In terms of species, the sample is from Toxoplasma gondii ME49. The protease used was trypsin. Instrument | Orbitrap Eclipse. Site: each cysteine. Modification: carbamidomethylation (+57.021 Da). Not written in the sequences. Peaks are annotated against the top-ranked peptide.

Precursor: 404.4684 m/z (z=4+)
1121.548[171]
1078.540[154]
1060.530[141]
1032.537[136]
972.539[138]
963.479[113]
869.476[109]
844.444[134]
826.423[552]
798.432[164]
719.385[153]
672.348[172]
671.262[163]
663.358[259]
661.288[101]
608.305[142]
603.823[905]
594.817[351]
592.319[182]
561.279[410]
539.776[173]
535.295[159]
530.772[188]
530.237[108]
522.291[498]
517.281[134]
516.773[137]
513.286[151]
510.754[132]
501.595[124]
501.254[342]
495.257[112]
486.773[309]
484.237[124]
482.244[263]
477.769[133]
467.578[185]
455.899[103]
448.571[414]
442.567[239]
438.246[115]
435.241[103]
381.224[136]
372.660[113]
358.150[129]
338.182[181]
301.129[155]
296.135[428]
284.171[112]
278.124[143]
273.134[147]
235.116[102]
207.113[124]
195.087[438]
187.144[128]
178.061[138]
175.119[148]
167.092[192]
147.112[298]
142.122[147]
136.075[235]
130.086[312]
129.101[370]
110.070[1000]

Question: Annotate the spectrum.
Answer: y1 147.112 | y2 284.171 | y3 381.224 | y4 438.246 | y5 535.295 | y7 719.385 | y9 972.539 | y9(2+) 486.773 | y10(2+) 522.291 | y11(2+) 603.823 | y12(2+) 672.348 | y12(3+) 448.571 | y13(3+) 467.578 | y1-18 129.101 | y1-17 130.086 | y9-18(2+) 477.769 | y10-18(2+) 513.286 | y11-18(2+) 594.817 | a2 187.144 | int(GH-28) 167.092 | int(GH) 195.087 | int(HY-28) 273.134 | int(TGH-18) 278.124 | int(TGH) 296.135 | int(HY) 301.129 | int(GHY) 358.150 | int(PRPSPG) 592.319 | imm H 110.070 | imm Y 136.075

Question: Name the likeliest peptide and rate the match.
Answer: {"LTGHYAPRPSPGPHK": 0.99}

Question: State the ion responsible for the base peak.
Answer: mz=110.070; ion=imm H; description=the immonium ion of histidine

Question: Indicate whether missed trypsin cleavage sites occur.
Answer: None.

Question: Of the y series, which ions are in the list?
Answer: y1, y2, y3, y4, y5, y7, y9, y10, y11, y12 and y13.

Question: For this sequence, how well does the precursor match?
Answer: The error is +1.1 ppm relative to the theoretical m/z of 404.4679.